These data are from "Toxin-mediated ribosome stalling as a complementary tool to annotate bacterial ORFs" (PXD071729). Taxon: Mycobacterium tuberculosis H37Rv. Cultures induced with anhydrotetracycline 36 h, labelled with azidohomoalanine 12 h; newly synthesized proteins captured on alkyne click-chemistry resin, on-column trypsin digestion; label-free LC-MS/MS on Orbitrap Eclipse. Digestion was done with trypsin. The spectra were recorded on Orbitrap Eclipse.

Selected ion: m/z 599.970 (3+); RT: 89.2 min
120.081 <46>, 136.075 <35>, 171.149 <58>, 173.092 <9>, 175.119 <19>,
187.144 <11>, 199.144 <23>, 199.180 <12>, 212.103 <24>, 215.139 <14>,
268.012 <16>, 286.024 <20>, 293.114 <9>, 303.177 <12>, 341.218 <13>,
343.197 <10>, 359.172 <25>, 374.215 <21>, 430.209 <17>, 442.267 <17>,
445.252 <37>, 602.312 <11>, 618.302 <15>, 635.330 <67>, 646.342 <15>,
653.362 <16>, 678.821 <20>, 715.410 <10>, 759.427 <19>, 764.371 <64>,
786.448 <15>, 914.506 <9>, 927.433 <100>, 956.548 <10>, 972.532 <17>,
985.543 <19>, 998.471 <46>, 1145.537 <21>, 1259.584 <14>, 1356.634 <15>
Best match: VVTAAPNFAYEW(+3.99)AAQR, 0.90
Mods: oxidation to kynurenine on W12
Elemental formula: C82H120N22O24
Monoisotopic mass: 1796.8846 Da
Share of listed intensity explained: 78%
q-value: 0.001
Protein match: Acyl-AMP synthetase (fadD31, I6Y7V6)
Location: 291-306
Matched peaks:
imm. F	120.081
imm. Y	136.075
a2	171.149
TA internal	173.092
y1	175.119
b2	199.144
PN internal	212.103
YE internal	293.114
y2	303.177
VTAA internal	343.197
PNF internal	359.172
y3	374.215
APNF internal	430.209
b5	442.267
y4	445.252
y5-NH3	618.302
y5	635.330
b7	653.362
y11 2+	678.821
y6	764.371
y7	927.433
y8	998.471
y9	1145.537
y10	1259.584
y11	1356.634